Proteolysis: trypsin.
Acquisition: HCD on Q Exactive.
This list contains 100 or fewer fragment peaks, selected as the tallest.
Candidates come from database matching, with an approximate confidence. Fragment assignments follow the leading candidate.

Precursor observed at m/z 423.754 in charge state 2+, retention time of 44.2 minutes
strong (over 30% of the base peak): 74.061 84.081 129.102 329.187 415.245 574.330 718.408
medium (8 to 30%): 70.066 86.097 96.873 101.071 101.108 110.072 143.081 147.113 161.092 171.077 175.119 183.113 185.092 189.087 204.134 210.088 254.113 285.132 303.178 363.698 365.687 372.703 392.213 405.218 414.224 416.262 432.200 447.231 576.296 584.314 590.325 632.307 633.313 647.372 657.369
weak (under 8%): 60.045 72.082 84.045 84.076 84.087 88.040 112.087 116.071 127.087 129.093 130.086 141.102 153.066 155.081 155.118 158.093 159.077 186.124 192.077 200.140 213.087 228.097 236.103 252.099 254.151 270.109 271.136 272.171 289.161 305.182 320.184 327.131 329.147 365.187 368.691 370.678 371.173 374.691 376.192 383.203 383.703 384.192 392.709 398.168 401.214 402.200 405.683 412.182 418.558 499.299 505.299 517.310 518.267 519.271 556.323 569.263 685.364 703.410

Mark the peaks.
60.045 = immonium S, 74.061 = immonium T, 84.081 = immonium K-NH3, 86.097 = immonium L/I, 101.108 = a1, 129.102 = y1-H2O, 130.086 = y1-NH3, 147.113 = y1, 183.113 = b2-NH3, 186.124 = y2-H2O, 200.140 = b2, 204.134 = y2, 254.151 = b3-NH3, 305.182 = y3, 392.213 = y4, 415.245 = precursor-NH3^2, 505.299 = y5, 647.372 = y7, 718.408 = y8

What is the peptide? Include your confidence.
KAAAISTGK (very high)

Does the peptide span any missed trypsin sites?
1, located after K1.

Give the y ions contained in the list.
y1, y2, y3, y4, y5, y7 and y8.

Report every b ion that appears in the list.
b2.